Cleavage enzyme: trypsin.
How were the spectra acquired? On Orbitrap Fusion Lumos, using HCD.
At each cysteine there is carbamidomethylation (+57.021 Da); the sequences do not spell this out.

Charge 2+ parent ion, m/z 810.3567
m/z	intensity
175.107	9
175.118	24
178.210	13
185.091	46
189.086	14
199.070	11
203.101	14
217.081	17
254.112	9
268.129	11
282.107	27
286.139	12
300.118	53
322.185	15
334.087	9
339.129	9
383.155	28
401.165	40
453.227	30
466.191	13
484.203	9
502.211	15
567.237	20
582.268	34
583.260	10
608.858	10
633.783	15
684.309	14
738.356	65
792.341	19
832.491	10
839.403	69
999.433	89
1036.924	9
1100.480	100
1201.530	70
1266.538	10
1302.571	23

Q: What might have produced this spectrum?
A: DTTTTTCTGVEMFR
Match probability: 99%

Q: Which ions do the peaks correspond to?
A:
ion	m/z
internal TT-CO	175.11
y1	175.12
internal TT-H2O	185.09
a2	189.09
b2-H2O	199.07
internal TT	203.10
b2	217.08
internal GVE-H2O	268.13
internal GVE	286.14
b3-H2O	300.12
y2	322.19
b4-H2O	401.17
y3	453.23
b5-H2O	502.21
y4	582.27
y6	738.36
y7	839.40
y8	999.43
y9	1100.48
y10	1201.53
y11	1302.57